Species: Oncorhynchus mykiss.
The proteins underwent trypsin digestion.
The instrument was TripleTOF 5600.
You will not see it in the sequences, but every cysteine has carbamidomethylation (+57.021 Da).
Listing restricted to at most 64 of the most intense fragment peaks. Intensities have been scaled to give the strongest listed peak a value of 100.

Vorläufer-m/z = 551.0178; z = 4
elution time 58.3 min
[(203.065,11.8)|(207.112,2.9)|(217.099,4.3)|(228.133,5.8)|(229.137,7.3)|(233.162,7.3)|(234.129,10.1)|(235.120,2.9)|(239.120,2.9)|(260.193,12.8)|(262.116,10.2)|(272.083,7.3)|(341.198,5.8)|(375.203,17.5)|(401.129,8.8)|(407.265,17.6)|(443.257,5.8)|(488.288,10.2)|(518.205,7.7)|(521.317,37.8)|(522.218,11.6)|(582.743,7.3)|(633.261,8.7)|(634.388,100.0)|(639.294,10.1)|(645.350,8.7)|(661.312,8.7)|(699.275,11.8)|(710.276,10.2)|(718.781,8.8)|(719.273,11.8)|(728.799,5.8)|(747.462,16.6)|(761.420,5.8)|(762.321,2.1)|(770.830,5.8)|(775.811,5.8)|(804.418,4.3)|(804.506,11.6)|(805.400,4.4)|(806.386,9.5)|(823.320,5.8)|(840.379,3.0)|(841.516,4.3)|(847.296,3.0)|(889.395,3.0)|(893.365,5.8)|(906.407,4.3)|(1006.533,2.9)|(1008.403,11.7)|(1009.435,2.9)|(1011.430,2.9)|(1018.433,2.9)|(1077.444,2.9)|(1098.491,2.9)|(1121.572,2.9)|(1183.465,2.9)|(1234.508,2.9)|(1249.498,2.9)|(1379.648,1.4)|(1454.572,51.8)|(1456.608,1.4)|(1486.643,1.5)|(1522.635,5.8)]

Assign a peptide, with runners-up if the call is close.
DSSEVHTHDSSTNGLINFLK (99%)

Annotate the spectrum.
203.065 [b2], 228.133 [internal-IN], 260.193 [y2], 262.116 [internal-NF], 272.083 [b3-H2O], 375.203 [internal-INF], 401.129 [b4-H2O], 407.265 [y3], 518.205 [b5], 521.317 [y4], 633.261 [b12-H2O++], 634.388 [y5], 699.275 [b13++], 718.781 [b14-H2O++], 719.273 [b14-NH3++], 747.462 [y6], 775.811 [b15-NH3++], 804.506 [y7], 889.395 [b17-NH3++], 893.365 [b8], 1008.403 [b9], 1077.444 [b10-H2O], 1454.572 [b14]